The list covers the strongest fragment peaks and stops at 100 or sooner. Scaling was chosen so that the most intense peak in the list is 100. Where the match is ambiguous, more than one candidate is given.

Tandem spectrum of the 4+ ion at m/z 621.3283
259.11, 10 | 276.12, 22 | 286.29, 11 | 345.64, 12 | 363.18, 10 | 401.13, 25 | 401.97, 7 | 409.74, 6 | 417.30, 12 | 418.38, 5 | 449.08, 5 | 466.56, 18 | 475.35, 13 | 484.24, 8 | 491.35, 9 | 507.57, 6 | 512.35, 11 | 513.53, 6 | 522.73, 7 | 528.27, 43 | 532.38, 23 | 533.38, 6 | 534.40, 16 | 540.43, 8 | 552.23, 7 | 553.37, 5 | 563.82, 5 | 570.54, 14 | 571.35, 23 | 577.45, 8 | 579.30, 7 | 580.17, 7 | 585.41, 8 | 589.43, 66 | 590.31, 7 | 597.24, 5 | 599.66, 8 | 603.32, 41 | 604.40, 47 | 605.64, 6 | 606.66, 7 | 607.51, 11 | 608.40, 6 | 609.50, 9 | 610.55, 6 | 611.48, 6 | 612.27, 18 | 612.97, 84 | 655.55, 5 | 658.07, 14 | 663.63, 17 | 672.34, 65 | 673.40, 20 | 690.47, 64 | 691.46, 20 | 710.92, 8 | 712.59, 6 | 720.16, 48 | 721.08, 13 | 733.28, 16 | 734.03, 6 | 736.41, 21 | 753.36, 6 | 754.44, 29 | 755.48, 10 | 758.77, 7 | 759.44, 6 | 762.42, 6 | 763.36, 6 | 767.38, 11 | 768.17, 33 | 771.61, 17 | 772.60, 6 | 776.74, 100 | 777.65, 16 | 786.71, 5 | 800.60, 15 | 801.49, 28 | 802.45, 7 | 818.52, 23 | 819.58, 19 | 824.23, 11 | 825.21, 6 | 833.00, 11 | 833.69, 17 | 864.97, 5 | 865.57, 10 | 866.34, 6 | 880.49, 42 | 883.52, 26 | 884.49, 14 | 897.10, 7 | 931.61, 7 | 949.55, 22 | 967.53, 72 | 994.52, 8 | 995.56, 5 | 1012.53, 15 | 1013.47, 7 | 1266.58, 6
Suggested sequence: ERPELEEEKNALIIQSADNKR
ID confidence: 99%
PTMs: none
Molecular formula: C104H176N32O38
Error: +0.7 ppm
Intensity explained: 43%
Bonds covered: 13 of 20
Observed mass: 2481.284 Da
Order not fixed by the main ion series: E1-R2, P3-E4, L5-E6, N10-L12, N19-R21
Fragment annotation: 286.29 b2 or y2-NH3, 417.30 y3, 466.56 y8^2, 491.35 y13^3, 512.35 b4, 532.38 y4, 533.38 y4+i, 534.40 y14^3, 585.41 y5-H2O, 603.32 y5, 658.07 y17^3, 672.34 y12^2, 690.47 y6, 691.46 y6+i, 720.16 b12^2, 733.28 y19^3, 736.41 b6-H2O or y13^2, 754.44 b6, 755.48 b6+i, 776.74 b13^2, 800.60 y14^2, 801.49 y7-NH3, 802.45 y7-NH3+i, 818.52 y7, 824.23 b14-H2O^2, 833.00 b14^2, 864.97 y15^2, 883.52 b7, 884.49 b7+i, 897.10 b15^2, 931.61 y8, 994.52 b8-H2O, 1012.53 b8, 1013.47 b8+i

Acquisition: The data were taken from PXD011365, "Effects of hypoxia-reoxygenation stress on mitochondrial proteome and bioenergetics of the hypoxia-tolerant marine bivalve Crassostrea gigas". The sample was prepared from Magallana gigas. Gill mitochondria isolated; total proteins separated by 1D PAGE and in-gel trypsin digested (LTQ Orbitrap Classic), or phosphoproteins enriched with Pro-Q Diamond, short 1D PAGE cleanup, in-gel digestion, StageTips; C18 nanoLC, data-dependent CID MS/MS on LTQ Orbitrap Velos. Experimental condition: material: gill mitochondria. Peptides were produced with trypsin as the protease. Fragmented using CID. Low-resolution MS/MS; allow 0.5 m/z on fragment masses.